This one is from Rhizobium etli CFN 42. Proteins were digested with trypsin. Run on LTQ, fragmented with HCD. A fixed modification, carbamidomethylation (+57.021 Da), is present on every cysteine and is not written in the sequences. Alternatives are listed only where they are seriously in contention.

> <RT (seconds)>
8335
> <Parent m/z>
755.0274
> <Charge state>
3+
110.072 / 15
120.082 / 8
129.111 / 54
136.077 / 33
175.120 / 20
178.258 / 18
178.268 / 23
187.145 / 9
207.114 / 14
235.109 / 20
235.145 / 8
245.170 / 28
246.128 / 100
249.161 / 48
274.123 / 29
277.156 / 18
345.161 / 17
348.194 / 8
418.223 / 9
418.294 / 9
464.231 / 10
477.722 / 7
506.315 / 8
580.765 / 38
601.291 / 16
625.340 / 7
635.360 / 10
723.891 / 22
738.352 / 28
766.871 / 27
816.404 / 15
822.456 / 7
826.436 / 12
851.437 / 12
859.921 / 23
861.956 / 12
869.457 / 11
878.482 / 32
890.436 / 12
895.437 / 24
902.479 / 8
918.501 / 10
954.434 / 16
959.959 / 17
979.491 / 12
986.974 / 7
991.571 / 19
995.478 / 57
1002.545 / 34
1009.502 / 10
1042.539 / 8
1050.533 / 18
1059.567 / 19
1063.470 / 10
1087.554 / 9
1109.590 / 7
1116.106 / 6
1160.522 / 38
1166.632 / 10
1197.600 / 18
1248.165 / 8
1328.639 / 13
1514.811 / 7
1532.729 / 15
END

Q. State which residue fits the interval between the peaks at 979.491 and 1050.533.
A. Delta = 71.042; match: alanine (A) (residue mass 71.037).

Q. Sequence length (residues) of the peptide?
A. 20 residues.

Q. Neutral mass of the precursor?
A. 2262.060 Da, obtained as 3 × (m/z − 1.00728).

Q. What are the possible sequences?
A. CIAEASVGFMFAQLHHSAMR (very high)

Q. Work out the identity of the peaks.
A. 175.120 [y1], 464.231 [y4], 601.291 [y5], 738.352 [y6], 851.437 [y7], 979.491 [y8], 1050.533 [y9], 1197.600 [y10], 1328.639 [y11], 1532.729 [y13], 766.871 [y13 2+], 816.404 [y14 2+], 859.921 [y15 2+], 895.437 [y16 2+], 959.959 [y17 2+], 995.478 [y18 2+], 274.123 [b2], 345.161 [b3], 986.974 [y18-NH3 2+], 246.128 [a2], 110.072 [Imm-H], 120.082 [Imm-F]

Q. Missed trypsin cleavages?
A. Missed sites: 0.

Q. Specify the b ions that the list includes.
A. b2 and b3.

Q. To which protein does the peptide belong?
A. Anthranilate phosphoribosyltransferase (trpD, Q2K880), residues 142 to 161.

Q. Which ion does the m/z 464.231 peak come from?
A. m/z 464.231 = y4; the last 4 residues (SAMR), charge 1+.